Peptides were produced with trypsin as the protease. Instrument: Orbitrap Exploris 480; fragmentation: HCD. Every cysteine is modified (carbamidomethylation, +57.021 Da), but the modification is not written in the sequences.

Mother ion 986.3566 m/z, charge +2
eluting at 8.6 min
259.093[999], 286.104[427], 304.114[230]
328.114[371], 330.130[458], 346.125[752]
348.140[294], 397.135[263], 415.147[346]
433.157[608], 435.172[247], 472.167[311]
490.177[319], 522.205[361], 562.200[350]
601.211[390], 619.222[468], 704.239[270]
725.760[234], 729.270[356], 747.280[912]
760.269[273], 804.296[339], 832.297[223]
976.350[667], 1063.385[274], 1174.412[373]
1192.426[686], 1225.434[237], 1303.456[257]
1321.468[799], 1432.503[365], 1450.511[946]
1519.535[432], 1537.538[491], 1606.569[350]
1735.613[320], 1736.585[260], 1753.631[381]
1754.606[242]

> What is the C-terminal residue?
That is alanine (A).

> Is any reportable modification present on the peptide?
No modifications to list.

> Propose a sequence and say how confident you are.
SEGSEEQGGDSEEESSEEA
Posterior probability: 0.99

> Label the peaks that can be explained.
y3 = 348.140, y4 = 435.172, y5 = 522.205, y12 = 1225.434, b5 = 490.177, b6 = 619.222, b7 = 747.280, b8 = 804.296, b10 = 976.350, b11 = 1063.385, b12 = 1192.426, b13 = 1321.468, b14 = 1450.511, b15 = 1537.538, b17 = 1753.631, y3-H2O = 330.130, b5-H2O = 472.167, b6-H2O = 601.211, b7-H2O = 729.270, b12-H2O = 1174.412, b13-H2O = 1303.456, b14-H2O = 1432.503, b15-H2O = 1519.535, b16-H2O = 1606.569, b17-H2O = 1735.613, b17-NH3 = 1736.585, internal EE = 259.093, internal ESS-H2O = 286.104, internal ESS = 304.114, internal SEE-H2O = 328.114, internal SEE = 346.125, internal EESS = 433.157

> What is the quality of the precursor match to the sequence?
A theoretical m/z of 986.3565 puts the error at +0.1 ppm.